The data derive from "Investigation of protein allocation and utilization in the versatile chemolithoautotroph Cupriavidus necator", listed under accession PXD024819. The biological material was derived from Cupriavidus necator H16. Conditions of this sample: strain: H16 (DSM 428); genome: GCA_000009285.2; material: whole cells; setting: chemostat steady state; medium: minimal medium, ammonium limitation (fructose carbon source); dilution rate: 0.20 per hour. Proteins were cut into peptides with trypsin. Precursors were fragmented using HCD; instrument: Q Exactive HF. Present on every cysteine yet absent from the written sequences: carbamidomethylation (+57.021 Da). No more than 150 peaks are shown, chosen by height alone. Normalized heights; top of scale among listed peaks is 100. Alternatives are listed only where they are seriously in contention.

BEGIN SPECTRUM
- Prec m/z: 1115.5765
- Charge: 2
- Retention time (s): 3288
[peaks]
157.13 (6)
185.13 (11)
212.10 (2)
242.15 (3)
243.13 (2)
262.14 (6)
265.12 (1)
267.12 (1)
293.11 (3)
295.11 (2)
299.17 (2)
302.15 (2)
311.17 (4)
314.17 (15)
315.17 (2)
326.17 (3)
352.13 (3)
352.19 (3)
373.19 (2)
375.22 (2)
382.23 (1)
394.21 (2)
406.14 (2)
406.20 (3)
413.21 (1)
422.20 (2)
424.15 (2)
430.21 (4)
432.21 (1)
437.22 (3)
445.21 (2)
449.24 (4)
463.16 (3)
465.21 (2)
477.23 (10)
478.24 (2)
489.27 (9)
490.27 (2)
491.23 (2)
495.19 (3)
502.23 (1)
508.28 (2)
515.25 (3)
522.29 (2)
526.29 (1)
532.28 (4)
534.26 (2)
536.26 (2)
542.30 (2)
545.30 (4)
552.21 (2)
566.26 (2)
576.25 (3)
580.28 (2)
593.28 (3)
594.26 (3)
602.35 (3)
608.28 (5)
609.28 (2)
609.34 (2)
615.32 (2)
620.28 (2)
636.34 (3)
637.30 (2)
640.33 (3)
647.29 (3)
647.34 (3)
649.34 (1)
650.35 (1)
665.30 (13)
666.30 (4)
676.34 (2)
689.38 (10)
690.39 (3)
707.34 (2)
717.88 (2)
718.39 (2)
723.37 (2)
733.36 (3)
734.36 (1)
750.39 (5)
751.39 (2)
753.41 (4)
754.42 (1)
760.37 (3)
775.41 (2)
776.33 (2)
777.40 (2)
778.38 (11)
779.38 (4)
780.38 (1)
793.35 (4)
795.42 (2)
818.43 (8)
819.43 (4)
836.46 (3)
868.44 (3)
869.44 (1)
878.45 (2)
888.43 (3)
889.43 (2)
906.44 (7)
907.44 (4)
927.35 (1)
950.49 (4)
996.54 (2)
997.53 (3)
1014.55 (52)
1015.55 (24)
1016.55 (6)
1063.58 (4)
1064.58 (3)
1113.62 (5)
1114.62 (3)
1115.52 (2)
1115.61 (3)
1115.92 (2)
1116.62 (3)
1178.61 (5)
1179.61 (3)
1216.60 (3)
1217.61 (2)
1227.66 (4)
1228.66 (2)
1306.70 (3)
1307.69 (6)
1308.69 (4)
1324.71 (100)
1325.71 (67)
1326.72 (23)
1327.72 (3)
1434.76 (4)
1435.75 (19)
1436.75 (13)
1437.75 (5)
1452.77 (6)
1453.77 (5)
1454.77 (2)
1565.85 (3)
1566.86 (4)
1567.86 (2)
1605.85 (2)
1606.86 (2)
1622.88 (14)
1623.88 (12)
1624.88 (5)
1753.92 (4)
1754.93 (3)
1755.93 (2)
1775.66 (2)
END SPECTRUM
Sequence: ALEYMGLQPNVPVESINIDK (secure, 99%)
Calculated monoisotopic mass: 2229.1351 Da
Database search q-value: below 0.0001
Protein match: 3-isopropylmalate dehydratase large subunit (leuC3, Q0K8G8)
Residues: 322-341
Organism: Cupriavidus necator
Stretches of unproven order: A1-L2, P12-V13, D19-K20
Ion assignments:
ion	m/z
y12	1324.71
y12 isotope	1325.71
y9	1014.55
y9 isotope	1015.55
y12 2nd isotope	1326.72
y13-NH3	1435.75
b3	314.17
y15	1622.88
y13-NH3 isotope	1436.75
b6	665.30
y15 isotope	1623.88
b7	778.38
b2	185.13
b4	477.23
y6	689.38
y4	489.27
y7	818.43
b8	906.44
y9 2nd isotope	1016.55
y13	1452.77
y2	262.14
a2	157.13
y12-NH3	1307.69
a7	750.39
b5	608.28
y15 2nd isotope	1624.88
y13-NH3 2nd isotope	1437.75
y13 isotope	1453.77
y10	1113.62
y13-H2O	1434.76
internal PNV	311.17
b6 isotope	666.30
b7 isotope	779.38
y11	1227.66
y14 isotope	1566.86
b8 isotope	907.44
a4	449.24
y16	1753.92
internal MGLQ	430.21
y7 isotope	819.43
y12-NH3 isotope	1308.69
y14	1565.85
b6-H2O	647.29
internal EY	293.11
y5	602.35
internal PVESIN	640.33
y12-H2O	1306.70
internal PVE	326.17
b11	1216.60
internal LQ	242.15
b8-H2O	888.43
y12 3rd isotope	1327.72
y16 isotope	1754.93
b7-H2O	760.37
y6 isotope	690.39
internal LEY	406.20
y9-NH3	997.53
internal YMG	352.13
y10 isotope	1114.62
internal PNVPVE	636.34
internal MGL	302.15
internal EYM-H2O	406.14
b4 isotope	478.24
b3 isotope	315.17
a6	637.30
b11 isotope	1217.61
y4 isotope	490.27
internal GLQ	299.17
y11 isotope	1228.66
internal YM	295.11
y3	375.22
y15-NH3	1605.85
a5	580.28
y9-H2O	996.54
internal LE	243.13
a7 isotope	751.39
y13-H2O 2+ isotope	718.39
y15-NH3 isotope	1606.86
y13-H2O 2+	717.88
internal EYM	424.15
b8-H2O isotope	889.43
a8	878.45
y13 2nd isotope	1454.77
internal PN	212.10
internal YMGL	465.21
b5 isotope	609.28
y14 2nd isotope	1567.86
y16 2nd isotope	1755.93
internal PVES	413.21
internal YM-CO	267.12
internal EY-CO	265.12
internal PVESI	526.29
b7 2nd isotope	780.38